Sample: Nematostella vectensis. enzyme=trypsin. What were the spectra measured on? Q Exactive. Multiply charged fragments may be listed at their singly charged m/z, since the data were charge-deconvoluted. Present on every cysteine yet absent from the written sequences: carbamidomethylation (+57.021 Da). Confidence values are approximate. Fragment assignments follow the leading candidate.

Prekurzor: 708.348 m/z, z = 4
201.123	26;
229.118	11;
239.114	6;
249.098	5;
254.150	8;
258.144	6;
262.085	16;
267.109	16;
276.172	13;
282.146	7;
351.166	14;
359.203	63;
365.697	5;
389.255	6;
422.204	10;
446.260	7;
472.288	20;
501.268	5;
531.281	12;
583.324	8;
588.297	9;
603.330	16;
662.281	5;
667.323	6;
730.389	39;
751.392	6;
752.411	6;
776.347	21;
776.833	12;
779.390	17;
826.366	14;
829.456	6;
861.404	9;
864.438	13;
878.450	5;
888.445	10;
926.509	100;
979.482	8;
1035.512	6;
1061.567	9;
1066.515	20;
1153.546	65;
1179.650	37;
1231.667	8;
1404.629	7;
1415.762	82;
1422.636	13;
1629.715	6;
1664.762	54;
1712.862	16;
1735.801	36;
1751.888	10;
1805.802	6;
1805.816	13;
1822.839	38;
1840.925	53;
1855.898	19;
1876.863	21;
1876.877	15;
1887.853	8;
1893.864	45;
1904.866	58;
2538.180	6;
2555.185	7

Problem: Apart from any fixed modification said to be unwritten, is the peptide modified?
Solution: No modification to report.

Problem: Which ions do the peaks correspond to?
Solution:
| m/z | ion |
|---|---|
| 446.26 | y4 |
| 583.32 | y5 |
| 730.39 | y6 |
| 365.70 | y6 2+ |
| 829.46 | y7 |
| 926.51 | y8 |
| 1179.65 | y11 |
| 1712.86 | y15 |
| 1840.93 | y17 |
| 2555.19 | y23 |
| 276.17 | b2 |
| 389.26 | b3 |
| 861.40 | b7 |
| 826.37 | b14 2+ |
| 1805.80 | b16 |
| 1904.87 | b17 |
| 2538.18 | y23-NH3 |
| 422.20 | b7-H2O 2+ |
| 1887.85 | b17-NH3 |
| 1876.88 | a17 |
| 254.15 | internal PGV |
| 667.32 | internal PVFHDA |

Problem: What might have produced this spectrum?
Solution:
* FKLDENNEGACVHHPGVPVFHDALK (prob. 99%)